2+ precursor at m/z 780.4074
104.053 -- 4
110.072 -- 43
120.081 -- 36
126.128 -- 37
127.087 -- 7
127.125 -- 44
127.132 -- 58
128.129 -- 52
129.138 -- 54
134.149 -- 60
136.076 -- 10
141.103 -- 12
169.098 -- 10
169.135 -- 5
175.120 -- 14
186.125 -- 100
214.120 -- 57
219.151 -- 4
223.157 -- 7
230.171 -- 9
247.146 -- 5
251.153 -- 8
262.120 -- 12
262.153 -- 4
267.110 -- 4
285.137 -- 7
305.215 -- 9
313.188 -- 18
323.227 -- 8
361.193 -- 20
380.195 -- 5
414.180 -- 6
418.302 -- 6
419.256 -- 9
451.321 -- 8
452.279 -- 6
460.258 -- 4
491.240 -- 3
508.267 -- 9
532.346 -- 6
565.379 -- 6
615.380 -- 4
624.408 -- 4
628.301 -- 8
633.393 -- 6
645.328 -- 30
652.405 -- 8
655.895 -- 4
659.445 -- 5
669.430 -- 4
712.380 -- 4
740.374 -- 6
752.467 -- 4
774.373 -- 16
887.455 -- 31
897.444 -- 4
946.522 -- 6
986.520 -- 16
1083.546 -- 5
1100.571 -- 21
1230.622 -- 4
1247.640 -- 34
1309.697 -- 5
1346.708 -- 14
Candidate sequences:
1. NVVFNVIEHFWR (confidence 0.90)
Mods: none
Monoisotopic mass: 1558.8045 Da
Mass error: -2.7 ppm
Intensity explained: 49%
Cleavages seen: 9 of 11
Order not fixed by the main ion series: N1-V2, F10-W11
Explained peaks: 110.07 (imm. H), 120.08 (imm. F), 175.12 (y1), 186.13 (a2), 214.12 (b2), 219.15 (internal VF-CO), 247.15 (internal VF), 262.12 (internal FN), 267.11 (internal EH), 285.14 (internal HF), 313.19 (b3), 380.20 (internal IEH), 414.18 (internal EHF), 460.26 (b4), 491.24 (y3-NH3), 508.27 (y3), 628.30 (y4-NH3), 645.33 (y4), 774.37 (y5), 887.46 (y6), 986.52 (y7), 1083.55 (y8-NH3), 1100.57 (y8), 1230.62 (y9-NH3), 1247.64 (y9), 1346.71 (y10)

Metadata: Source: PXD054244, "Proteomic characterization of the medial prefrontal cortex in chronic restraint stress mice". The sample derives from Mus musculus. Conditions of this sample: material: medial prefrontal cortex. Protease used: trypsin. Instrument used: Orbitrap Fusion Lumos.